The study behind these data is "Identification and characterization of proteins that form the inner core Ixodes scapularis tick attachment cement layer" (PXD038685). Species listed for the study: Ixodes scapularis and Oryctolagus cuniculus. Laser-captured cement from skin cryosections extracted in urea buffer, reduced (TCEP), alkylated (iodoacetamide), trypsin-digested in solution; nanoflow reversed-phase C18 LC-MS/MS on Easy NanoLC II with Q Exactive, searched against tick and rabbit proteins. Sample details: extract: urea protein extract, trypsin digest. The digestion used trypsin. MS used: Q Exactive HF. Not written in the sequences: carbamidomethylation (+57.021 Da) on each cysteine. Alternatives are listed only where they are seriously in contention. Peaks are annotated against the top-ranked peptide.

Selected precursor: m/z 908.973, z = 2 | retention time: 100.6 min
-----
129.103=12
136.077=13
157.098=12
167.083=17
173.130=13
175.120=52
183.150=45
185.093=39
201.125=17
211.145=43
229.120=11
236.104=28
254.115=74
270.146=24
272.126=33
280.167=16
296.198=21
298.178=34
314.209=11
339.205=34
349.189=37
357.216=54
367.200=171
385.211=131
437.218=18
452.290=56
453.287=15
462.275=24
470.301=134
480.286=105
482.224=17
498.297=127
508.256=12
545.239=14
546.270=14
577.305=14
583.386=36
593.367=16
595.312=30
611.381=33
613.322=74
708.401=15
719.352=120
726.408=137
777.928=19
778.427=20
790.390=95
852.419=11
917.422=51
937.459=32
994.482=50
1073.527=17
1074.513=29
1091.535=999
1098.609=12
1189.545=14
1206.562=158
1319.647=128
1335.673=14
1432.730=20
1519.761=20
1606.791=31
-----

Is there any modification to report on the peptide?
Modifications to report: none.

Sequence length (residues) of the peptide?
Residues: 17.

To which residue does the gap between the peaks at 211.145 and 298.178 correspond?
Delta = 87.033; match: serine (S) (residue mass 87.032).

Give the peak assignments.
175.120 -> y1+, 437.218 -> y3+, 508.256 -> y4+, 719.352 -> y6+, 790.390 -> y7+, 937.459 -> y8+, 994.482 -> y9+, 1091.535 -> y10+, 546.270 -> y10++, 1206.562 -> y11+, 1319.647 -> y12+, 1432.730 -> y13+, 1519.761 -> y14+, 1606.791 -> y15+, 211.145 -> b2+, 298.178 -> b3+, 385.211 -> b4+, 498.297 -> b5+, 611.381 -> b6+, 726.408 -> b7+, 1073.527 -> y10-H2O+, 1074.513 -> y10-NH3+, 1189.545 -> y11-NH3+, 280.167 -> b3-H2O+, 367.200 -> b4-H2O+, 480.286 -> b5-H2O+, 593.367 -> b6-H2O+, 708.401 -> b7-H2O+, 183.150 -> a2+, 357.216 -> a4+, 470.301 -> a5+, 583.386 -> a6+, 157.098 -> internal PS-CO, 167.083 -> internal PS-H2O, 173.130 -> internal SI-CO, 185.093 -> internal PS, 201.125 -> internal SI, 229.120 -> internal ID, 254.115 -> internal PSS-H2O, 272.126 -> internal PSS, 296.198 -> internal SII-H2O, 314.209 -> internal SII, 545.239 -> internal PNAFD, 613.322 -> internal PSSIID

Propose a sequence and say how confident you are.
LPSSIIDPGFAPNAFDR
Confidence: 99%
Alternative assignments: n/a

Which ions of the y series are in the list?
y1, y3, y4, y6, y7, y8, y9, y10, y11, y12, y13, y14 and y15.